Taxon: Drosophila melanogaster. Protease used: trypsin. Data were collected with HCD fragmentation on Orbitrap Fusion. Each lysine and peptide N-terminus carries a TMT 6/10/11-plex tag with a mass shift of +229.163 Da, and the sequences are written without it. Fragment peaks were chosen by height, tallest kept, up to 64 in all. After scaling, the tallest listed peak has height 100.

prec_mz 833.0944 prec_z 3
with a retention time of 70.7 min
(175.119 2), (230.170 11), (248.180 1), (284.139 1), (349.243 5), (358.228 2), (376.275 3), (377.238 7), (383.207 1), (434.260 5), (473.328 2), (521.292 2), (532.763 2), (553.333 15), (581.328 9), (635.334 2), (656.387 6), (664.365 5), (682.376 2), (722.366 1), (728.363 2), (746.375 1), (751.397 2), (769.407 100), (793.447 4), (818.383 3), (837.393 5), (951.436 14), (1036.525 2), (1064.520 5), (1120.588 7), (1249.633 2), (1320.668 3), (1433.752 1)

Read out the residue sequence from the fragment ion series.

With m/z 833.0944 and charge 3+, the precursor has a neutral mass of 2496.261 Da.

y series | from C-terminus | start H2O + H+ (19.018):
y1 175.119: +156.101 = R
y? 656.387: +481.268 = a gap of unknown composition
y? 793.447: +137.060 = H
y? 1120.588: +327.141 = a gap of unknown composition
y? 1249.633: +129.045 = E
y? 1320.668: +71.035 = A
y? 1433.752: +113.084 = L/I
Remainder from the last y ion to MH+: 1063.52 = a gap of unknown composition

b series read N-terminus first; origin at a proton (1.007):
b1 358.228: +357.221 = Q with the terminal +229.16
b2 521.292: +163.064 = Y
b3 635.334: +114.042 = N
b4 722.366: +87.032 = S
b5 837.393: +115.027 = D
b6 951.436: +114.043 = N
b7 1064.520: +113.084 = L/I

From these steps alone: QYNSDNLLAE[gap 327.141]H[gap 481.268]R. I and L are not distinguished.

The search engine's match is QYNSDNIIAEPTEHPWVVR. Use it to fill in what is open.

PTE accounts for the 327.141 gap (calc. 327.143).
PWVV accounts for the 481.268 gap (calc. 481.269).
Total: 2496.260 Da calculated, 2496.261 Da from the precursor.

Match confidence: near certain
Peak annotations:
- 175.119: y1
- 230.170: tag ion
- 358.228: b1
- 383.207: internal-PWV
- 521.292: b2
- 635.334: b3
- 656.387: y5
- 722.366: b4
- 793.447: y6
- 837.393: b5
- 951.436: b6
- 1036.525: a7
- 1064.520: b7
- 1120.588: y9
- 1249.633: y10
- 1320.668: y11
- 1433.752: y12